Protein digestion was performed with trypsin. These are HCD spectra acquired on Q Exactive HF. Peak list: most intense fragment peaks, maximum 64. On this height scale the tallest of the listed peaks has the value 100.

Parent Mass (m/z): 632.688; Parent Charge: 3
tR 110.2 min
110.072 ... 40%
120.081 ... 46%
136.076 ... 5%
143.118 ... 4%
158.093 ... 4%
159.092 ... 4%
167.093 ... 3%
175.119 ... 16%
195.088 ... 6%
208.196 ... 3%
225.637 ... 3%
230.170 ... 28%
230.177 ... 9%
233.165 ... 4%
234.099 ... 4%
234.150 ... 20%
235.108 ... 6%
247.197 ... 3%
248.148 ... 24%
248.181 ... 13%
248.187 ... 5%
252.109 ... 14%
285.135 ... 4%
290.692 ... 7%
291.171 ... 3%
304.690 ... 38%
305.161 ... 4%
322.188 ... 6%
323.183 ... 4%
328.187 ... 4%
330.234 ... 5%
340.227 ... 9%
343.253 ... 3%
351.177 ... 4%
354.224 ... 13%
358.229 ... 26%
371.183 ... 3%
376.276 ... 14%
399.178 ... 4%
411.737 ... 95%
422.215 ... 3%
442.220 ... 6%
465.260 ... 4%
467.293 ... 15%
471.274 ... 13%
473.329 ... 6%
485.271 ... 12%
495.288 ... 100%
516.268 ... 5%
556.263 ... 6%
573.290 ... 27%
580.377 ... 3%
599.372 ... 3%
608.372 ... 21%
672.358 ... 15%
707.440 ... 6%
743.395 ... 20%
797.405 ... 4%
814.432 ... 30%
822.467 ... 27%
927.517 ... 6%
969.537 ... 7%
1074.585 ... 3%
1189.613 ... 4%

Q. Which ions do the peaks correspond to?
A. 110.072 [H immonium], 120.081 [F immonium], 158.093 [y1-NH3], 167.093 [internal GH-CO], 175.119 [y1], 195.088 [internal GH], 230.170 [cleaved tag], 248.148 [b2(2+)], 252.109 [internal GGH], 285.135 [internal HF], 304.690 [b3(2+)], 305.161 [y2-NH3], 322.188 [y2], 328.187 [internal LVD], 330.234 [a1], 351.177 [internal VGGH], 354.224 [b4(2+)], 358.229 [b1], 399.178 [internal GGHF], 411.737 [b5(2+)], 442.220 [y3-NH3], 467.293 [a2], 485.271 [b6(2+)], 495.288 [b2], 516.268 [y4], 556.263 [y5-NH3], 573.290 [y5], 580.377 [a3], 608.372 [b3], 672.358 [y6], 707.440 [b4], 743.395 [y7], 797.405 [y8-NH3], 814.432 [y8], 822.467 [b5], 927.517 [y9], 969.537 [b6], 1074.585 [y10], 1189.613 [y11]

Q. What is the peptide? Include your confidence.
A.
- [+229.1629]-QHLVDFLAAVGGHFR, very high

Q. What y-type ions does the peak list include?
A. y1, y2, y4, y5, y6, y7, y8, y9, y10 and y11.

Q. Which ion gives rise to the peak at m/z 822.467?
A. The peak at m/z 822.467 belongs to b5, i.e. the first 5 residues (QHLVD), charge 1+.

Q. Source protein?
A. Tyrosine--tRNA ligase, mitochondrial (YARS2, Q9Y2Z4), residues 180 to 194.

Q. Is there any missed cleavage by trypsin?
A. No missed sites.